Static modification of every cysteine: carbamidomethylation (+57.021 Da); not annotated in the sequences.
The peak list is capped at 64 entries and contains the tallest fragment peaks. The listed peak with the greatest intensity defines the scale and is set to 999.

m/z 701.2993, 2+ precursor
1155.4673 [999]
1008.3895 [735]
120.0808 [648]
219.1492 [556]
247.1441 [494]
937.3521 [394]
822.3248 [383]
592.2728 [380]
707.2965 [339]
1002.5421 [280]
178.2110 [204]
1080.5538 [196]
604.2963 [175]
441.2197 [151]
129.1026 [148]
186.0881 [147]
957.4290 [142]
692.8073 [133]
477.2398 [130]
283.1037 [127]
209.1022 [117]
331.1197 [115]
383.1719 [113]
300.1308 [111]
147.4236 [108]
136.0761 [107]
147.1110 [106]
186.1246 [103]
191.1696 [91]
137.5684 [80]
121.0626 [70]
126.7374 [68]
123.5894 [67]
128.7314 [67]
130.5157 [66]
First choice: VFFADDN[+0.9840]DSTNR, probability 0.99
Formula: C59H84N16O24; Precursor mass error: -0.3 ppm; Explained intensity: 62%; Backbone bonds with an ion: 7 of 11; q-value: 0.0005
Peak identities:
1155.4673 [999] y10
1008.3895 [735] y9
120.0808 [648] Imm-F
219.1492 [556] a2
247.1441 [494] b2
937.3521 [394] y8
822.3248 [383] y7
592.2728 [380] y5
707.2965 [339] y6
1002.5421 [280] ?
178.2110 [204] ?
1080.5538 [196] ?
604.2963 [175] ?
441.2197 [151] ?
129.1026 [148] ?
186.0881 [147] ?
957.4290 [142] ?
692.8073 [133] ?
477.2398 [130] y4
283.1037 [127] ?
209.1022 [117] ?
331.1197 [115] ?
383.1719 [113] ?
300.1308 [111] ?
147.4236 [108] ?
136.0761 [107] ?
147.1110 [106] ?
186.1246 [103] ?
191.1696 [91] ?
137.5684 [80] ?
121.0626 [70] ?
126.7374 [68] ?
123.5894 [67] ?
128.7314 [67] ?
130.5157 [66] ?

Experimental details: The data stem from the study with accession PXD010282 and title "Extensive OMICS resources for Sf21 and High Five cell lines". Species listed for the study: Spodoptera frugiperda and Trichoplusia ni. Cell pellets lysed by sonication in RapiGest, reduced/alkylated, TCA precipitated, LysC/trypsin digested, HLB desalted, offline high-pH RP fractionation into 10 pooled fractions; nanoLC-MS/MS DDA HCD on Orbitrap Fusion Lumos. Experimental condition: strain: High Five; material: cells; extract: tryptic peptides, high pH reversed-phase prefractionated; method: MaxQuant Andromeda peak list, HCD FTMS. Proteins were digested with trypsin. Fragment peaks have been charge-reduced to 1+ wherever their charge could be determined.